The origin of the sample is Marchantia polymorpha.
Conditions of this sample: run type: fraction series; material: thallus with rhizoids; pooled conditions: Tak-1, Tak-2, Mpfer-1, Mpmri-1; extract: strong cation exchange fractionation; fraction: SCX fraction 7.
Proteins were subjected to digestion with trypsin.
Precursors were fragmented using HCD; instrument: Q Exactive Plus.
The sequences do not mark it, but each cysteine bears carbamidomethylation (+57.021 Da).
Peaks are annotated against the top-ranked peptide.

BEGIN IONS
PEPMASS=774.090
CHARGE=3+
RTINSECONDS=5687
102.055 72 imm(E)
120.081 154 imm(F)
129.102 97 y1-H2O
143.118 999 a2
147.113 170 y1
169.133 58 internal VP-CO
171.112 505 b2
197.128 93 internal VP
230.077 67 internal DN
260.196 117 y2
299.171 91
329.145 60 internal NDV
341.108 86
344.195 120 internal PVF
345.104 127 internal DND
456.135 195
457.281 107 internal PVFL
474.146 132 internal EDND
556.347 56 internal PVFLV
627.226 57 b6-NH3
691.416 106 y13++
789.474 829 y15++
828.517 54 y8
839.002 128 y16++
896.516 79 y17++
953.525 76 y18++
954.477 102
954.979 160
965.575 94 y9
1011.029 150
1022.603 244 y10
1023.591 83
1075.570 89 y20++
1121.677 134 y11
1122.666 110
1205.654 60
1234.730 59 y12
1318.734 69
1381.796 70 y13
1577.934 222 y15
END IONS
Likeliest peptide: AVEDNDVPVFLVGHDLGGLIIK, 0.99
Modifications: none | Formula: C106H170N26O32 | Share of listed intensity explained: 82% | Cleavages seen: 13 of 21 | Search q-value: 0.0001 | Protein: NB-ARC domain-containing protein (Mp_4g08290, A0AAF6B7P7) | Protein's organism: Marchantia polymorpha